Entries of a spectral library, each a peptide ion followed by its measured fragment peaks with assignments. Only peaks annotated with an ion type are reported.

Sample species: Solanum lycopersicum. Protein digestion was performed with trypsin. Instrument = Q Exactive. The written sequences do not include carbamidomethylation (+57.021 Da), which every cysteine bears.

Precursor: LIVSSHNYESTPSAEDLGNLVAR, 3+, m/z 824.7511
110.072 [3%] [imm. H]
136.076 [13%] [imm. Y]
157.097 [14%] [int(PS-CO)]
167.081 [13%] [int(PS-H2O)]
175.119 [30%] [y1]
185.092 [22%] [int(PS)]
199.107 [3%] [int(TP)]
199.180 [68%] [a2]
200.139 [16%] [int(NL-CO)]
201.086 [3%] [int(AE)]
227.176 [39%] [b2]
228.134 [28%] [int(NL)]
238.119 [20%] [int(PSA-H2O)]
245.077 [4%] [int(ED)]
246.156 [28%] [y2]
256.129 [11%] [int(PSA)]
285.156 [5%] [int(LGN)]
316.115 [4%] [int(AED)]
326.243 [4%] [b3]
345.224 [13%] [y3]
385.172 [15%] [int(PSAE)]
398.241 [5%] [int(LGNL)]
429.201 [4%] [int(AEDL)]
458.307 [6%] [y4]
500.199 [38%] [int(PSAED)]
572.353 [19%] [y5]
609.369 [4%] [a6]
621.327 [61%] [y12^2]
629.374 [100%] [y6]
637.371 [4%] [b6]
742.458 [70%] [y7]
751.412 [19%] [b7]
857.486 [74%] [y8]
914.470 [19%] [b8]
968.528 [5%] [y9-H2O]
986.525 [62%] [y9]
1026.495 [5%] [b9-NH3]
1043.516 [43%] [b9]
1057.567 [52%] [y10]
1112.543 [21%] [b10-H2O]
1126.575 [5%] [y11-H2O]
1130.550 [18%] [b10]
1144.597 [56%] [y11]
1213.589 [35%] [b11-H2O]
1223.630 [5%] [y12-H2O]
1224.629 [7%] [y12-NH3]
1231.591 [20%] [b11]
1232.606 [21%] [b11 M+1]
1241.650 [98%] [y12]
Estimated confidence: almost certain

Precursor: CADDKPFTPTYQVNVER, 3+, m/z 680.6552
120.081 [12%] [imm. F]
133.043 [50%] [a1]
136.076 [78%] [imm. Y]
171.113 [28%] [int(TP-CO)]
175.119 [46%] [y1]
181.097 [25%] [int(TP-H2O)]
199.108 [24%] [int(TP)]
204.080 [68%] [a2]
214.119 [4%] [int(VN)]
217.134 [15%] [int(PF-CO)]
232.075 [32%] [b2]
245.130 [14%] [int(PF)]
287.134 [4%] [y2-NH3]
292.131 [15%] [int(YQ)]
304.162 [15%] [y2]
328.165 [4%] [int(PFT-H2O)]
346.176 [21%] [int(PFT)]
347.102 [20%] [b3]
363.700 [4%] [y6-H2O^2]
403.230 [7%] [y3]
444.118 [4%] [b4-H2O]
459.196 [4%] [b8-H2O^2]
462.129 [18%] [b4]
490.232 [6%] [int(PTYQ)]
500.247 [7%] [y4-NH3]
517.275 [66%] [y4]
553.288 [22%] [y9^2]
558.247 [10%] [b10-H2O^2]
572.207 [5%] [b5-H2O]
589.300 [5%] [int(PTYQV)]
590.227 [4%] [b5]
595.306 [4%] [y10-NH3^2]
603.800 [4%] [y10^2]
616.342 [100%] [y5]
726.393 [4%] [y6-H2O]
727.376 [30%] [y6-NH3]
744.398 [91%] [y6]
781.403 [16%] [y13-NH3^2]
834.349 [14%] [b7]
907.465 [91%] [y7]
917.388 [6%] [b8-H2O]
935.388 [32%] [b8]
1008.509 [53%] [y8]
1087.552 [15%] [y9-H2O]
1088.546 [18%] [y9-NH3]
1105.561 [90%] [y9]
1115.478 [7%] [b10-H2O]
1133.505 [6%] [b10]
1206.619 [4%] [y10]
1450.738 [14%] [y12]
Estimated confidence: almost certain

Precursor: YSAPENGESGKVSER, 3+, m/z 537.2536
136.076 [100%] [imm. Y]
141.102 [3%] [int(AP-CO)]
169.097 [3%] [int(AP)]
175.119 [10%] [y1]
199.108 [10%] [int(PE-CO)]
223.108 [26%] [a2]
227.103 [21%] [int(PE)]
233.092 [52%] [b2-H2O]
251.103 [11%] [b2]
304.129 [15%] [b3-H2O]
341.145 [10%] [int(PEN)]
391.194 [14%] [y3]
430.208 [23%] [y12^3]
474.740 [3%] [y9^2]
490.262 [14%] [y4]
527.211 [4%] [int(PENGE)]
531.763 [24%] [y10^2]
587.280 [8%] [y11-H2O^2]
587.773 [4%] [y11-NH3^2]
596.284 [16%] [y11^2]
635.802 [4%] [y12-H2O^2]
644.810 [79%] [y12^2]
671.822 [3%] [y13-NH3^2]
675.379 [12%] [y6]
680.328 [12%] [y13^2]
762.412 [25%] [y7]
948.471 [16%] [y9]
1045.498 [3%] [y10-NH3]
1062.526 [24%] [y10]
1191.563 [12%] [y11]
Estimated confidence: almost certain

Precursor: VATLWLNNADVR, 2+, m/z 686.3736
143.118 [12%] [a2]
155.081 [3%] [int(AT-H2O)]
158.092 [2%] [y1-NH3]
159.092 [29%] [imm. W]
171.113 [29%] [b2]
173.092 [3%] [int(AT)]
175.119 [21%] [y1]
187.144 [19%] [int(TL-CO)]
197.128 [3%] [int(TL-H2O)]
215.139 [6%] [int(TL)]
228.134 [3%] [int(LN)]
254.150 [38%] [b3-H2O]
272.158 [29%] [b3]
274.187 [61%] [y2]
300.171 [10%] [int(LW)]
357.250 [4%] [a4]
367.234 [13%] [b4-H2O]
385.244 [2%] [b4]
389.213 [3%] [y3]
401.217 [7%] [y7^2]
414.216 [2%] [int(WLN)]
460.248 [2%] [y4]
472.258 [3%] [int(ATLW)]
485.740 [4%] [y8-NH3^2]
494.253 [2%] [y8^2]
553.317 [3%] [b5-H2O]
571.325 [3%] [b5]
574.297 [9%] [y5]
671.315 [6%] [y6-NH3]
688.337 [51%] [y6]
784.395 [2%] [y7-NH3]
801.421 [75%] [y7]
970.476 [8%] [y8-NH3]
987.501 [100%] [y8]
1100.587 [22%] [y9]
1201.628 [15%] [y10]
1272.677 [2%] [y11]
Estimated confidence: almost certain

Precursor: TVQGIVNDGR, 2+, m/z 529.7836
158.093 [9%] [y1-NH3]
173.128 [100%] [a2]
175.119 [17%] [y1]
183.112 [3%] [b2-H2O]
186.087 [8%] [int(QG)]
201.123 [27%] [b2]
232.140 [47%] [y2]
299.171 [4%] [int(QGI)]
347.169 [5%] [y3]
386.200 [3%] [b4]
420.720 [39%] [y8-H2O^2]
444.183 [4%] [y4-NH3]
461.211 [30%] [y4]
560.278 [38%] [y5]
673.363 [12%] [y6]
730.384 [67%] [y7]
840.436 [4%] [y8-H2O]
841.419 [32%] [y8-NH3]
858.442 [48%] [y8]
Estimated confidence: almost certain

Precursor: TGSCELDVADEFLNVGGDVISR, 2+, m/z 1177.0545
133.043 [8%] [imm. C(cam)]
175.119 [6%] [y1]
262.152 [10%] [y2]
290.082 [8%] [int(CE)]
375.235 [8%] [y3]
474.307 [19%] [y4]
535.183 [8%] [b5]
646.349 [7%] [y6]
648.262 [7%] [b6]
703.374 [60%] [y7]
745.278 [10%] [b7-H2O]
763.296 [25%] [b7]
802.442 [19%] [y8]
862.362 [8%] [b8]
916.480 [47%] [y9]
1029.571 [24%] [y10]
1305.693 [33%] [y12]
1420.711 [51%] [y13]
1491.744 [100%] [y14]
1590.814 [24%] [y15]
1705.828 [27%] [y16]
1706.836 [32%] [y16 M+1]
1818.908 [8%] [y17]
1819.922 [10%] [y17 M+1]
Estimated confidence: almost certain